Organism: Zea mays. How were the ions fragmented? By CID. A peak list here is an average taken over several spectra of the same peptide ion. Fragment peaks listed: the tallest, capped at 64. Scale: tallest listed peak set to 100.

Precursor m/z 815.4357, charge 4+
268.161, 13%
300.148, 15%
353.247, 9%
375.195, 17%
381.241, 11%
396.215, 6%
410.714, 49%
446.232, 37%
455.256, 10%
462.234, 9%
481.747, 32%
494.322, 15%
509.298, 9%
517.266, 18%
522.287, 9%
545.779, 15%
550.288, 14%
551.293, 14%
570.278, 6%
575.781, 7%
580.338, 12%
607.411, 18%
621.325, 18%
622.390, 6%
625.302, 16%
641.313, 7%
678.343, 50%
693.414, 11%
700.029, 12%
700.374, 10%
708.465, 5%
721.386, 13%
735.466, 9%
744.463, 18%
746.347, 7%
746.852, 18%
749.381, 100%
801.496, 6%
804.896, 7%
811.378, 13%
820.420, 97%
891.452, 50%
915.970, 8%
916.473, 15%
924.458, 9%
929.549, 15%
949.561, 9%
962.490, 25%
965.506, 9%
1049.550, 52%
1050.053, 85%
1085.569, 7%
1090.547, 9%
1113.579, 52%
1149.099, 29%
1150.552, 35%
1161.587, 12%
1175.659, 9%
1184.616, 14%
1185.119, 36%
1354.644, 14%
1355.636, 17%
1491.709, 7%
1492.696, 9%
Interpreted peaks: y3 (462.234), y4 (625.302), y5 (811.378), y6 (924.458), y8 (1150.552), y8(2+) (575.781), y10 (1354.644), y11 (1491.709), y11(2+) (746.347), y14(2+) (915.970), y15(2+) (965.506), y17(2+) (1049.550), y17(3+) (700.029), y19(2+) (1113.579), y20(2+) (1149.099), y21(2+) (1184.616), b5 (550.288), b6 (621.325), b7 (678.343), b8 (749.381), b8(2+) (375.195), b9 (820.420), b9(2+) (410.714), b10 (891.452), b10(2+) (446.232), b11 (962.490), b11(2+) (481.747), b12(2+) (517.266), b13 (1090.547), b13(2+) (545.779), b14 (1161.587), a5 (522.287), a8 (721.386), int(PAV) (268.161), int(VAE) (300.148), int(PAVL) (381.241), int(PAVLL) (494.322), int(PAVLLL) (607.411), y17(3+) 13C (700.374), y14(2+) 13C (916.473), y17(2+) 13C (1050.053), y21(2+) 13C (1185.119), y10 13C (1355.636), y11 13C (1492.696)
ID: LHVAEAGAAAAAGAPAVLLLHGFPELWYTWR
Estimated probability: 99%
Calculated monoisotopic mass: 3257.7138 Da | Intensity explained: 85% | Stretches of unproven order: L1-E5, P15-A16, G22-F23, P24-E25, T29-R31